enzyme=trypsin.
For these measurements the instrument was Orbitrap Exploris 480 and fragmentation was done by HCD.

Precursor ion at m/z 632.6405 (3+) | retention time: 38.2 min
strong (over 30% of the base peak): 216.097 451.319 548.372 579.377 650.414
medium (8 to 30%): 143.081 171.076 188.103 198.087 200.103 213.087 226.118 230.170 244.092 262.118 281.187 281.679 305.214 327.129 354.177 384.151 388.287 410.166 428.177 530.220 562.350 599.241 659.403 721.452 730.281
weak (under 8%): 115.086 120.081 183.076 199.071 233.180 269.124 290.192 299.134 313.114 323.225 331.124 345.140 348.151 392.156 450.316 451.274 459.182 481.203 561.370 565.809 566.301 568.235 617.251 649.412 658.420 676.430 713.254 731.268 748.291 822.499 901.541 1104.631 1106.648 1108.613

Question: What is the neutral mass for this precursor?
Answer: That works out to 1894.900 Da: (m/z − 1.00728) × 3.

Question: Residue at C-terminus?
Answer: K = lysine.

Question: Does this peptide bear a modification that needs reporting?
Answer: Yes, as follows: a TMTpro tag on K15.

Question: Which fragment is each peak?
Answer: y1 +K(+304.21) = 451.319, y2 +Q = 579.377, y2(2+) = 290.192, y3 +A = 650.414, y4 +A = 721.452, y5 +T = 822.499, b2 +NT = 216.097, b3 +D = 331.124, b4 +Q = 459.182, b5 +A = 530.220, b6 +S = 617.251, b7 +M = 748.291, y2-H2O = 561.370, y2-NH3 = 562.350, y2-NH3(2+) = 281.679, y8-H2O(2+) = 565.809, y8-NH3(2+) = 566.301, b2-H2O = 198.087, b2-NH3 = 199.071, b3-H2O = 313.114, b6-H2O = 599.241, b7-H2O = 730.281, b7-NH3 = 731.268, a2 = 188.103, internal AA-CO = 115.086, internal AA = 143.081, internal QA = 200.103, internal PD = 213.087, internal DQ = 244.092, internal PDN = 327.129, internal TDQ = 345.140, internal PDNT = 428.177, whole tag = 305.214

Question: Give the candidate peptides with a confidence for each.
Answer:
  NTDQASMPDNTAAQK(+304.21) | firm

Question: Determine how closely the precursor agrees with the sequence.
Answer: Compared with the calculated m/z (632.6411), the error amounts to -1.0 ppm.

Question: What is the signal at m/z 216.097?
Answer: Assignment for m/z 216.097: b2, i.e. the first 2 residues (NT), charge 1+.

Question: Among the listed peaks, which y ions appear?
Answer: y1, y2, y3, y4 and y5.

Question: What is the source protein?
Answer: Myosin-11 (MYH11, P35749), residues 366 to 380; it is shared, with other genes numbering 1.